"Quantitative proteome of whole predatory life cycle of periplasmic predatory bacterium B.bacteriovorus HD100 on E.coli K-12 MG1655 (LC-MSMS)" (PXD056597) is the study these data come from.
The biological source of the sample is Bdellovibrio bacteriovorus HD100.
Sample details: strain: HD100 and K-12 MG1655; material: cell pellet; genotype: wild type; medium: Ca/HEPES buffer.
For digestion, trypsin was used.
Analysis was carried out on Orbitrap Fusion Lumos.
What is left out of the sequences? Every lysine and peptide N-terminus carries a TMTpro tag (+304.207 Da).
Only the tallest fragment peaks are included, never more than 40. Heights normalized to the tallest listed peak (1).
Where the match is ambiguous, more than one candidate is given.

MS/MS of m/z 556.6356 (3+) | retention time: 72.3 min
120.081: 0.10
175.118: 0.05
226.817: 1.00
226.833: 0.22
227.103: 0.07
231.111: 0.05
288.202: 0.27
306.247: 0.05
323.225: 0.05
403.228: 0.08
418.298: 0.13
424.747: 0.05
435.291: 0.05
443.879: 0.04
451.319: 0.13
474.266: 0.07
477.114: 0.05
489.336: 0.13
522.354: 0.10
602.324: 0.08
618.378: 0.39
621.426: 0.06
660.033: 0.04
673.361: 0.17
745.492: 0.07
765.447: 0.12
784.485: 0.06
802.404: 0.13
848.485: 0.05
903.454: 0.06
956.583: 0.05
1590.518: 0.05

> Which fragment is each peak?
{"120.08": "imm F", "175.12": "y1", "288.20": "y2", "403.23": "y3", "418.30": "b1", "474.27": "y4", "489.34": "b2", "602.32": "y5", "618.38": "b3", "673.36": "y6", "765.45": "b4", "802.40": "y7", "848.49": "b5-H2O", "903.45": "y8"}

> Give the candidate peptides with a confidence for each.
LAEFTEAQADLR
Conf.: 99%
Close rivals: none

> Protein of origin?
General secretion pathway protein F (Bd1595, Q6MMN1), residues 152 to 163.

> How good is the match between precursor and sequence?
Theoretical m/z = 556.6356, thus error = -0.1 ppm.

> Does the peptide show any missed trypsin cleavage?
Count: 0.